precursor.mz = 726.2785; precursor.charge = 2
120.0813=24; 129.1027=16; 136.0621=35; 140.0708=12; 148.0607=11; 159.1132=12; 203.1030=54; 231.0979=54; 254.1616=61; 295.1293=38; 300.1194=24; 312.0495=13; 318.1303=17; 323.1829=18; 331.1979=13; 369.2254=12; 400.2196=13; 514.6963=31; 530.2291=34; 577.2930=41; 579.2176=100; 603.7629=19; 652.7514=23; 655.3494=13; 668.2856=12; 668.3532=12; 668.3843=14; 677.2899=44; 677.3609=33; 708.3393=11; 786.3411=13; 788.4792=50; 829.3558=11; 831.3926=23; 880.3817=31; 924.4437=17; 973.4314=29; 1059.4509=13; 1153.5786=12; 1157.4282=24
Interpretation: RPS[Phospho]PHDEEEFE - 0.98
Precursor mass error: +1.5 ppm | Intensity explained: 42% | Bonds covered: 4 of 10 | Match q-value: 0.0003 | Source protein: Microtubule-associated protein 2 (MAP2, P11137) | Species: Homo sapiens | Order not shown by the fragments: R1-P2, S3-E8
Fragment annotation: 148.0607 y1+ | 295.1293 y2+ | 254.1616 b2+ | 514.6963 b8++ | 1157.4282 b9+ | 579.2176 b9++ | 652.7514 b10++ | 323.1829 b3-H3PO4+ | 1059.4509 b9-H3PO4+ | 530.2291 b9-H3PO4++ | 603.7629 b10-H3PO4++ | 677.2899 precursor-H3PO4++ | 120.0813 imm. F

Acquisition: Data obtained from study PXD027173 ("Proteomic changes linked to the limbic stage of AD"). The sample under study is from Homo sapiens. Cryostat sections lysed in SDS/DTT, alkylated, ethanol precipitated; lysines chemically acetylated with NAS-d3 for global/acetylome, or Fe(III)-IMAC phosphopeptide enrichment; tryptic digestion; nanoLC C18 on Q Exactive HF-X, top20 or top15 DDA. Sample details: material: brain tissue, entorhinal cortex; clinical group: Alzheimer's disease (Braak stage III-IV); extract: Fe(III)-IMAC phosphopeptide enrichment. The protease here was trypsin. How were the ions fragmented? By HCD.